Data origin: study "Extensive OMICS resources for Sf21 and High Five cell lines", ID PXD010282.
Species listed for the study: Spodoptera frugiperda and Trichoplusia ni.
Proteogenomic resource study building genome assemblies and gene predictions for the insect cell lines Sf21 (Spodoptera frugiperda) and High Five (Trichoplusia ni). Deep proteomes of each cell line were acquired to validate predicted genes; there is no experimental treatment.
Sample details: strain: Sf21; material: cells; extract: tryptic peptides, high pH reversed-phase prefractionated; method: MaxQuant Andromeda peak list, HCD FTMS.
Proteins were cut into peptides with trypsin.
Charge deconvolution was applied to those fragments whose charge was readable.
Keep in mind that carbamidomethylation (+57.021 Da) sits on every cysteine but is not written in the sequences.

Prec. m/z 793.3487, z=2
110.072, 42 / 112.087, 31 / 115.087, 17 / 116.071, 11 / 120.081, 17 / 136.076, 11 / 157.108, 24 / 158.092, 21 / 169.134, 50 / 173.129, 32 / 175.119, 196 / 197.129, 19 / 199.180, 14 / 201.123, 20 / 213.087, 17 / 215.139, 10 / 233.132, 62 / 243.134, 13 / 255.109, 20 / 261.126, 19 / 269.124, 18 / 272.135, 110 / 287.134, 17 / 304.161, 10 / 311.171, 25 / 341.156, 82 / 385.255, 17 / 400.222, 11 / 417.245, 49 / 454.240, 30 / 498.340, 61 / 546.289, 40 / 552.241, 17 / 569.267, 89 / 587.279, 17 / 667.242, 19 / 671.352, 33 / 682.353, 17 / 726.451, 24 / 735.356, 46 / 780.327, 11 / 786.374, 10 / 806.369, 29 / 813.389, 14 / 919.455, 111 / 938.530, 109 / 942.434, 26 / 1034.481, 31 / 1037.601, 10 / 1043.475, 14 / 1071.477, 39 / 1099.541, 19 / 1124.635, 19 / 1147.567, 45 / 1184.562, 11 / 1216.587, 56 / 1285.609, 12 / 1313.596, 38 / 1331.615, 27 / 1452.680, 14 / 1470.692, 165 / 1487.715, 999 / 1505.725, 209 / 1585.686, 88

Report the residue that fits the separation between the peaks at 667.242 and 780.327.
Gap: 113.085 | Match: leucine or isoleucine (L/I) | Residue mass: 113.084

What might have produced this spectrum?
RDS[+79.9663]LDIMEELER, near certain, 99%

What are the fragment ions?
[(112.09, "imm R-NH3"), (157.11, "y1-H2O"), (158.09, "y1-NH3"), (175.12, "y1"), (255.11, "b2-NH3"), (272.14, "b2"), (287.13, "y2-NH3"), (304.16, "y2"), (341.16, "b3-H3PO4"), (400.22, "y3-NH3"), (417.25, "y3"), (454.24, "b4-H3PO4"), (546.29, "y4"), (569.27, "b5-H3PO4"), (667.24, "b5"), (682.35, "b6-H3PO4"), (780.33, "b6"), (806.37, "y6"), (813.39, "b7-H3PO4"), (919.46, "y7"), (942.43, "b8-H3PO4"), (1034.48, "y8"), (1071.48, "b9-H3PO4"), (1147.57, "y9"), (1184.56, "b10-H3PO4"), (1216.59, "y10-H3PO4"), (1313.60, "b11-H3PO4"), (1331.62, "y11-H3PO4"), (1585.69, "parent")]

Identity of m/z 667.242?
Peak m/z 667.242 -> b5: the first 5 residues (RDSLD), charge 1+.